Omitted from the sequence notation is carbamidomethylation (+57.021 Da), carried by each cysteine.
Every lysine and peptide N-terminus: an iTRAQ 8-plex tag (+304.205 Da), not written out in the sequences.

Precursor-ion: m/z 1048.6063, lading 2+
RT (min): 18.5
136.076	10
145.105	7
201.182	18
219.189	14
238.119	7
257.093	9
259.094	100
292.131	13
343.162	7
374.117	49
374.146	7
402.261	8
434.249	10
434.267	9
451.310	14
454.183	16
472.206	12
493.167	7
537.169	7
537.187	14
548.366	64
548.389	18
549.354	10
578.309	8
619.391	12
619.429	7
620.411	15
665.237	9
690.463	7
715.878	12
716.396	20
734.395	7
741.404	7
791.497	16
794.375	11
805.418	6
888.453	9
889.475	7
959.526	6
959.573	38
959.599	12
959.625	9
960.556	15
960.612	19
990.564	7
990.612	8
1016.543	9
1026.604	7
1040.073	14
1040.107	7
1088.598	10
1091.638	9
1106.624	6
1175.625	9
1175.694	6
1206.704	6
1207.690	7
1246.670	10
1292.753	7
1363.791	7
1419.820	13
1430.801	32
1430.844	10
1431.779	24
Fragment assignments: 1091.64: y(9) | 1419.82: y(13) | 434.25: b(1) | 578.31: b(3) | 734.40: b(5) | 716.40: b(5)-H2O | 1088.60: b(9)-H2O | 1040.07: prec-NH3^2
Putative peptide: EGSVGATVTPQHLILNR
Confidence: 90%
Elemental formula: C84[13C]7H154N27[15N]O28 | Precursor mass error: +13.7 ppm | Matched intensity: 10% | Cleavages seen: 5 of 16 | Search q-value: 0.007 | Observed mass: 2095.198 Da

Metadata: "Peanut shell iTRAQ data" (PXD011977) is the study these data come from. Species sampled: Arachis hypogaea. Sample details: run type: fraction series; material: shell; extract: high-pH reversed-phase peptide fraction; itraq channels: mixed treatment conditions. Proteolysis was carried out with trypsin. Note that the instrument was TripleTOF 5600.